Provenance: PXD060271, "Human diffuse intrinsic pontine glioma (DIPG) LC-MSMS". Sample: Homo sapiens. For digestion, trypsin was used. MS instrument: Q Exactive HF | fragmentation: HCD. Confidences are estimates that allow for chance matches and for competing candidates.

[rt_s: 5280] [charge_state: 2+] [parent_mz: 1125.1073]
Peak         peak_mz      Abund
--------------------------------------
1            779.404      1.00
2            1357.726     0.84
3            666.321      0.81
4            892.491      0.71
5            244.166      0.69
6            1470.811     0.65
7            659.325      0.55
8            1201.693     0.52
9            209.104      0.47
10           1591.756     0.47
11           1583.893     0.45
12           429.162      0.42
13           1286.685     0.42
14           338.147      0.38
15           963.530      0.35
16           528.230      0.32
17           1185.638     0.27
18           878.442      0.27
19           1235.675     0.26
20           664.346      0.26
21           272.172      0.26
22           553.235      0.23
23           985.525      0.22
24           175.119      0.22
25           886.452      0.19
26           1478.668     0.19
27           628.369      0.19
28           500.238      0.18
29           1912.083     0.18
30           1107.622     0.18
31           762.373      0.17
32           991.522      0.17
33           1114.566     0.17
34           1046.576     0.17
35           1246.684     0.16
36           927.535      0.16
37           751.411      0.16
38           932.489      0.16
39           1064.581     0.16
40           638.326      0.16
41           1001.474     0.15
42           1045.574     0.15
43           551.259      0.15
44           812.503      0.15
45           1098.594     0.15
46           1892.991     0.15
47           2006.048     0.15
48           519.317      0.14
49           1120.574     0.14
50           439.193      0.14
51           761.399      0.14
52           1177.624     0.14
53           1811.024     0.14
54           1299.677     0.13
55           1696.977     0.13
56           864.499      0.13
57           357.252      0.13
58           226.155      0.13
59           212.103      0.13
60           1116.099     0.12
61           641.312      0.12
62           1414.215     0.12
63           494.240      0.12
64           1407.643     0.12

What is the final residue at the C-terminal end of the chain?
Lysine, K.

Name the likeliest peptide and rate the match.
{"AHETNLLIATSIVEEGVDIPK": "99%"}

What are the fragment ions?
209.104 b2, 226.155 y2-18, 244.166 y2, 338.147 b3, 357.252 y3, 439.193 b4, 553.235 b5, 628.369 y6, 638.326 a6, 666.321 b6, 751.411 a7, 761.399 b7-18, 762.373 b7-17, 779.404 b7, 864.499 a8, 886.452 y8, 892.491 b8, 963.530 b9, 985.525 y9, 1046.576 b10-18, 1064.581 b10, 1098.594 y10, 1116.099 p-18^2, 1185.638 y11, 1246.684 b12-18, 1286.685 y12, 1357.726 y13, 1470.811 y14, 1583.893 y15, 1696.977 y16, 1811.024 y17, 1912.083 y18, 2006.048 b19

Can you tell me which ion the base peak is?
m/z 779.404 = b7; the first 7 residues (AHETNLL), charge 1+.

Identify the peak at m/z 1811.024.
The ion observed at m/z 1811.024 is y17. It represents the last 17 residues (NLLIATSIVEEGVDIPK), charge 1+.

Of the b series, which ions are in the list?
b2, b3, b4, b5, b6, b7, b8, b9, b10 and b19.

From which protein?
Endoribonuclease Dicer (DICER1, Q9UPY3), residues 510 to 530.